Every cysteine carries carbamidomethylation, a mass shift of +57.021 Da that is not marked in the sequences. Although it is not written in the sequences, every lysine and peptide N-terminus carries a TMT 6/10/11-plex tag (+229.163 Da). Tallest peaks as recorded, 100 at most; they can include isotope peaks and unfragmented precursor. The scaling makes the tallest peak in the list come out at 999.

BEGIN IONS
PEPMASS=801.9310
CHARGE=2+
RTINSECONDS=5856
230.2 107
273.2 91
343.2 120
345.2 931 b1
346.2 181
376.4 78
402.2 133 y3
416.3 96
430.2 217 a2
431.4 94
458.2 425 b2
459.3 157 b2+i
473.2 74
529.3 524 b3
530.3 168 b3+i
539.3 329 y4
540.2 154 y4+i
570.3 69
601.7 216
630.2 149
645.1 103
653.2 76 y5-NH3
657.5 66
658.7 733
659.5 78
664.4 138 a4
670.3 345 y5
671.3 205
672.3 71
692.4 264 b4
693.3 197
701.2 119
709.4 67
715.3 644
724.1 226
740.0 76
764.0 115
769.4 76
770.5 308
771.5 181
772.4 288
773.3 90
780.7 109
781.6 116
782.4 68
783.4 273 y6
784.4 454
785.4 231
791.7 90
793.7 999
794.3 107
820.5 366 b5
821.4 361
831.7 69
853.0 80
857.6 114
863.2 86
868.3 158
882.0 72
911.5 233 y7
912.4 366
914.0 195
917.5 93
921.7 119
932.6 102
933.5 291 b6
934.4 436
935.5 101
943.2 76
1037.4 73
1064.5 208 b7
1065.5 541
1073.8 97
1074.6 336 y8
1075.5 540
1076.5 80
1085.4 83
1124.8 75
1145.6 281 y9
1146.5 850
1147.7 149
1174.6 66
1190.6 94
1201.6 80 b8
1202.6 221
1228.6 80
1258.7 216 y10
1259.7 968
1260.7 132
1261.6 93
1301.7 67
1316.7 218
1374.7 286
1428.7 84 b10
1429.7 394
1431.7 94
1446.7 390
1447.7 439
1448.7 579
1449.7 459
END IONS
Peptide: DIAYQLMHNIR
Conf.: confident
Chemical formula: C68[13C]4H116N19[15N]O19S
Calculated mass: 1601.8551 Da
Error: -4.8 ppm
Intensity explained: 27%
Cleavages seen: 9 of 10
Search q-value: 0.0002
Protein match: Alkaline phosphatase, tissue-nonspecific isozyme (ALPL, P05186)
Precursor neutral mass: 1601.847 Da
Order not shown by the fragments: N9-I10

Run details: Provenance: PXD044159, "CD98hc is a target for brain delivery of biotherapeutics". The sample under study is from Homo sapiens. The proteins were cleaved with trypsin. Recorded with CID fragmentation (instrument: Orbitrap Fusion). Expect fragment mass errors of up to 0.5 m/z.